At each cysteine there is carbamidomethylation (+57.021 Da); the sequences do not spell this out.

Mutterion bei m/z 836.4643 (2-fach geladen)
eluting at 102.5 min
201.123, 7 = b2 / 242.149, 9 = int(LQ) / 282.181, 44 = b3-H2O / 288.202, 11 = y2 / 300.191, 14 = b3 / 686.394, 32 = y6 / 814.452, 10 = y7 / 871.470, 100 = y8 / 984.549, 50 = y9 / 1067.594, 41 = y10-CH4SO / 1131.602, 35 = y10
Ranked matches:
1. LSVLQM[+15.9949]IGQGNVQLR	0.99
Modified residues: oxidation on M6 | Molecular formula: C71H126N22O22S | Monoisotopic mass: 1670.9138 Da | Precursor mass error: +0.2 ppm | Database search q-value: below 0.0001 | From protein: VWFA domain-containing protein (CHLRE_09g401900v5, A0A2K3DCR6) | Precursor neutral mass: 1670.914 Da

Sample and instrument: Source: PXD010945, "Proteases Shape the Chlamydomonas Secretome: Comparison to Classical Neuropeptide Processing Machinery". Material from Chlamydomonas reinhardtii was analysed. Conditions of this sample: material: soluble secretome of mating gametes; extract: SDS-PAGE gel slice, tryptic digest. Proteins were digested with trypsin. These spectra were measured on Orbitrap Fusion.